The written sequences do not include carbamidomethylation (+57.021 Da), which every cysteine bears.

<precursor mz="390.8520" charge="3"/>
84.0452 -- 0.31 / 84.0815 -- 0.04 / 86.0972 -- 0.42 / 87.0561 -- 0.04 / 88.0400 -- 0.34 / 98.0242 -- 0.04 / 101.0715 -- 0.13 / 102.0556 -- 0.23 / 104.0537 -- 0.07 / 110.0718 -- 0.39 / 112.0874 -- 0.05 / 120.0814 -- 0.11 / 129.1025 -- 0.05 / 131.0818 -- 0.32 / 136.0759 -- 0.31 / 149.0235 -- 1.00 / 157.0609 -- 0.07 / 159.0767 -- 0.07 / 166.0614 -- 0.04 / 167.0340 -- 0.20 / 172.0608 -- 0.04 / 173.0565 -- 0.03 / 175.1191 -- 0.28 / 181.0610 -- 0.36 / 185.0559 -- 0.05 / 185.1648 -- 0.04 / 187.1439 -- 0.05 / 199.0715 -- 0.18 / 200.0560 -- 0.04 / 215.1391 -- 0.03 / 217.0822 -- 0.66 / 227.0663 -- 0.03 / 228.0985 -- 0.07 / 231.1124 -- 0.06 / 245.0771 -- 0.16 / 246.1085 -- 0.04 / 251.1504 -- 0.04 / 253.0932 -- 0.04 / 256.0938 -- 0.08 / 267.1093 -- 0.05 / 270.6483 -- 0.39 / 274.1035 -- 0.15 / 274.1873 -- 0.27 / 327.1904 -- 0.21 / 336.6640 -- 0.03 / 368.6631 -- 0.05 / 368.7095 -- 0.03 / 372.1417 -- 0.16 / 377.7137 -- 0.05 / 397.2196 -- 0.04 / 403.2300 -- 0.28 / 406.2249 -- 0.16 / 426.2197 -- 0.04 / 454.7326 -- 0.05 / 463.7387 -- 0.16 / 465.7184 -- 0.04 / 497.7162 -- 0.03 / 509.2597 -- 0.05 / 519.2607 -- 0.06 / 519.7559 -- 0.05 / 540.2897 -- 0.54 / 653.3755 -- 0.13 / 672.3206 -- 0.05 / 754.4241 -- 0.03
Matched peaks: Imm-E-H2O (84.0452) | Imm-L/I (86.0972) | a1 (88.0400) | Imm-E (102.0556) | Imm-H (110.0718) | Imm-R-NH3 (112.0874) | internal GT-CO (131.0818) | internal GT (159.0767) | internal DG (173.0565) | y1 (175.1191) | internal TI-CO (187.1439) | internal TI (215.1391) | a2 (217.0822) | b2-H2O (227.0663) | b2 (245.0771) | internal IH (251.1504) | internal DGT-H2O (256.0938) | internal HE (267.1093) | y4^2 (270.6483) | internal DGT (274.1035) | y2 (274.1873) | y5^2 (327.1904) | y6-H2O^2 (368.7095) | y6^2 (377.7137) | y7-H2O^2 (397.2196) | y3 (403.2300) | y7^2 (406.2249) | y8-H2O^2 (454.7326) | y8^2 (463.7387) | y4 (540.2897) | y5 (653.3755) | y6 (754.4241)
Sequences that fit:
1. DEDGTIHEVR, probability 99%
Modifications: none
Calculated mass: 1169.5313 Da
Explained intensity: 63%
Backbone bonds with an ion: 8 of 9
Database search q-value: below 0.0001
Protein's organism: Paracoccus denitrificans
Stretches of unproven order: D1-E2

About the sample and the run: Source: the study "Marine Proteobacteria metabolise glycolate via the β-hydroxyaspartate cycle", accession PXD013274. Biological source: Paracoccus denitrificans PD1222. Proteolytic enzyme: trypsin. The mass spectrometer used for acquisition was Q Exactive.